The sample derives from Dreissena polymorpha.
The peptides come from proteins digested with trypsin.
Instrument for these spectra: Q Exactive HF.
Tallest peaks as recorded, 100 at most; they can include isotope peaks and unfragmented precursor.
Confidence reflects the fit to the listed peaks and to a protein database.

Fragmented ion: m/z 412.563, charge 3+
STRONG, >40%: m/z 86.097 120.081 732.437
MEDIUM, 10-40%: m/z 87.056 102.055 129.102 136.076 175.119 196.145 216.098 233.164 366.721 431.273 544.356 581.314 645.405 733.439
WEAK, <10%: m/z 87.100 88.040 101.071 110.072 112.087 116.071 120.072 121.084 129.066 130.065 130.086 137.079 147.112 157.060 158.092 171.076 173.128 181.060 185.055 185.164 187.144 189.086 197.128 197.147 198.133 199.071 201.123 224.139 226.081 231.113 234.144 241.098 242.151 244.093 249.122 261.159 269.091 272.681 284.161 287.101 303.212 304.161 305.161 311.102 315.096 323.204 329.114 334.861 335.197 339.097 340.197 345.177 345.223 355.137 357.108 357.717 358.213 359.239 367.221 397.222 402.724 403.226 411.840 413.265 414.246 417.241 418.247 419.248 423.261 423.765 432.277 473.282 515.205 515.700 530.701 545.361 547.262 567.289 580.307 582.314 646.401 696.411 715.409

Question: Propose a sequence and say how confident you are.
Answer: {"NEFISTIQKR": "99%"}

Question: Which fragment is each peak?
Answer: 86.10 is L/I immonium; 87.06 is a1; 87.10 is L/I immonium 13C; 101.07 is Q immonium; 102.06 is E immonium; 112.09 is R-NH3 immonium; 120.08 is F immonium; 121.08 is F immonium 13C; 158.09 is y1-NH3; 171.08 is internal ST-H2O; 173.13 is internal IS-CO; 175.12 is y1; 189.09 is internal ST; 201.12 is internal IS; 216.10 is a2; 226.08 is b2-H2O; 233.16 is internal FI-CO; 242.15 is internal IQ; 244.09 is b2; 261.16 is internal FI; 272.68 is y4²⁺; 303.21 is y2; 323.20 is y5²⁺; 357.72 is y6-H2O²⁺; 358.21 is y6-NH3²⁺; 366.72 is y6²⁺; 367.22 is y6²⁺ 13C; 414.25 is y3-NH3; 423.26 is y7²⁺; 423.77 is y7²⁺ 13C; 431.27 is y3; 432.28 is y3 13C; 544.36 is y4; 545.36 is y4 13C; 645.41 is y5; 715.41 is y6-NH3; 732.44 is y6; 733.44 is y6 13C

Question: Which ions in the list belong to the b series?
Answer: b2.